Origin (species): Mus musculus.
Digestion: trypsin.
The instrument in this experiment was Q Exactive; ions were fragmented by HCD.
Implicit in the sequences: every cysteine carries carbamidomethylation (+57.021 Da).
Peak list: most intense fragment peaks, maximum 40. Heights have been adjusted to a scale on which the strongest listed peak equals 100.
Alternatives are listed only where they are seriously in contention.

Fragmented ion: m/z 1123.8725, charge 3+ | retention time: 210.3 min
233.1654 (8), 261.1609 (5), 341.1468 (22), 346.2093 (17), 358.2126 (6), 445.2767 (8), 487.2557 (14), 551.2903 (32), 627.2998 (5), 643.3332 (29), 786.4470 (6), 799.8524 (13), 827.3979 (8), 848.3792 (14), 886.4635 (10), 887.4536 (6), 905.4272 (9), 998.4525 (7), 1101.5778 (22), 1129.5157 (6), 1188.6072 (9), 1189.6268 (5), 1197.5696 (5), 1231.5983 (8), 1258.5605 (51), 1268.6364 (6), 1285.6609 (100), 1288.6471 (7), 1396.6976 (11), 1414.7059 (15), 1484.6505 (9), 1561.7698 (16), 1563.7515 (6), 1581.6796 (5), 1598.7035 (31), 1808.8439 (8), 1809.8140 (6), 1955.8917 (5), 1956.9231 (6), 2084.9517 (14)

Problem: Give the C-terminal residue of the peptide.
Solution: Lysine (K).

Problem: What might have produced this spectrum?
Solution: FILDGWHEMEPENPLFQ(deam)PSPSMNNLVAQK, probability 99%

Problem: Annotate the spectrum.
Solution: a2 = 233.1654, b2 = 261.1609, internal-PEN = 341.1468, y3 = 346.2093, internal-PLF = 358.2126, y4 = 445.2767, internal-PLFQ(deam) = 487.2557, y10^2 = 551.2903, y12^2 = 643.3332, y7 = 786.4470, b13^2 = 799.8524, b14^2 = 848.3792, y16^2 = 886.4635, y10 = 1101.5778, b9 = 1129.5157, y11 = 1188.6072, b10 = 1258.5605, y12-NH3 = 1268.6364, y12 = 1285.6609, y13-H2O = 1396.6976, y13 = 1414.7059, b12 = 1484.6505, y14 = 1561.7698, b13-NH3 = 1581.6796, b13 = 1598.7035, b15 = 1808.8439, b16 = 1955.8917, b17 = 2084.9517

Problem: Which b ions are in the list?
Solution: b2, b9, b10, b12, b13, b14, b15, b16 and b17.

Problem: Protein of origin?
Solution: Hydroxyacyl-coenzyme A dehydrogenase, mitochondrial (Hadh, Q61425), residues 272 to 300.

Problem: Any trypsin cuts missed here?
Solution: None present.